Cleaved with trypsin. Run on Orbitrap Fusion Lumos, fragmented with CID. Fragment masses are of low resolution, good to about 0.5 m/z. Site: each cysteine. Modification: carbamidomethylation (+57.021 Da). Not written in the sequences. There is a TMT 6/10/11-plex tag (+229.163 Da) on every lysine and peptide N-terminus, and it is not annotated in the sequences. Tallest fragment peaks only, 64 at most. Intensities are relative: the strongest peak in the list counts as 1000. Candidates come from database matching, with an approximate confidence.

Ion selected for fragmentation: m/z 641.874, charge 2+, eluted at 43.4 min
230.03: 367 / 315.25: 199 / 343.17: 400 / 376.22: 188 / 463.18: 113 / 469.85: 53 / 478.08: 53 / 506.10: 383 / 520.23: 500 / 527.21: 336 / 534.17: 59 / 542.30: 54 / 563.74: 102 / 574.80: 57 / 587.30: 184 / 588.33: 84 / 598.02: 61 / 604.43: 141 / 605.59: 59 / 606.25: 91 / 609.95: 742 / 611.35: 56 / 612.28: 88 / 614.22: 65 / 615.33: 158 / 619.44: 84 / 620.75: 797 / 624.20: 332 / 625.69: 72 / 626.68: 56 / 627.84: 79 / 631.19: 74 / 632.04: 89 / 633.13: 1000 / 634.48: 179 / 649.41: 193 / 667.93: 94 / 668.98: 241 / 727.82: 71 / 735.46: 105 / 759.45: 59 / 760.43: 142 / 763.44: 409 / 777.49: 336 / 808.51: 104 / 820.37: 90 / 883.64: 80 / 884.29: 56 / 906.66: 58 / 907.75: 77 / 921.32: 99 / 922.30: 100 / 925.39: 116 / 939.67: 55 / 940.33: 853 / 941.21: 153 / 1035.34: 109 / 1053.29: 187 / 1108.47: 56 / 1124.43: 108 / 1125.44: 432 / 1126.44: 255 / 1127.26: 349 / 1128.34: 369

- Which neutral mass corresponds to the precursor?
  That works out to 1281.733 Da: (m/z − 1.00728) × 2.

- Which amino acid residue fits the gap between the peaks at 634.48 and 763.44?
  The residue matching the gap of 128.96 is glutamate (E), residue mass 129.04.

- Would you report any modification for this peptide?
  No reportable modification.

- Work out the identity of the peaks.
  {"y1 +K": 376.22, "y2 +S": 463.18, "y3 +G": 520.23, "y4 +E": 649.41, "y5 +Q": 777.49, "y6 +Y": 940.33, "b1 +I": 343.17, "b2 +Y": 506.10, "b3 +Q": 634.48, "b4 +E": 763.44, "b5 +G": 820.37, "y4-H2O": 631.19, "y5-H2O": 759.45, "y5-NH3": 760.43, "a1": 315.25, "a2": 478.08, "a3": 606.25, "parent-H2O++": 633.13, "y6 isotope": 941.21}

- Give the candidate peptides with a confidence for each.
  IYQEGSK 0.99

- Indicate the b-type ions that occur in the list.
  b1, b2, b3, b4 and b5.

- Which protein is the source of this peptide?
  Trifunctional enzyme subunit alpha, mitochondrial (Hadha, Q8BMS1), residues 638 to 644.